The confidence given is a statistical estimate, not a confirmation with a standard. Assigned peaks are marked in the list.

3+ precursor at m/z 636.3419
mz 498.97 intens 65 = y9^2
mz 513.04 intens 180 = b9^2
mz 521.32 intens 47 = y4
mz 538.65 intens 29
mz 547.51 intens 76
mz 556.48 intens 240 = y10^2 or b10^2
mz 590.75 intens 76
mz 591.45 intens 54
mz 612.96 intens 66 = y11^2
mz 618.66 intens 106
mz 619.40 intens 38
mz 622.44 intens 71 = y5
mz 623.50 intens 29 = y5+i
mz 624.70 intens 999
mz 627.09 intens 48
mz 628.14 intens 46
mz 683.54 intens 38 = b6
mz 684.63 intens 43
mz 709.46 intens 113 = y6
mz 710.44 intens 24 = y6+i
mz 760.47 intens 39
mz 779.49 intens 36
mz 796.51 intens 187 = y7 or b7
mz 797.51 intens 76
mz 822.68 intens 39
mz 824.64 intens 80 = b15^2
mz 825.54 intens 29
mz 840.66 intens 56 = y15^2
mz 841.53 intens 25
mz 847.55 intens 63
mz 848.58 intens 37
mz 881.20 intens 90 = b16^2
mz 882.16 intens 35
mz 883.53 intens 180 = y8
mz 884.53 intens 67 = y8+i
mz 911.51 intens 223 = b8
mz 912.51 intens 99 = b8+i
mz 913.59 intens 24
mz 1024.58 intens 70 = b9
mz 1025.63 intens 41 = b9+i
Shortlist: {"LNLNDLLDISSSTNFLK": "99%"}
PTMs: none | Elemental formula: C84H139N21O29 | Error: -0.5 ppm | Share of listed intensity explained: 51% | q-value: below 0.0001 | Stretches of unproven order: L1-N2, L3-L6, L7-D8, N14-F15

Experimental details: Organisms in this study: Bathymodiolus thermophilus and Bathymodiolus azoricus. Conditions of this sample: material: gill tissue. The digest was prepared with trypsin. Fragment tolerance: 0.5 m/z.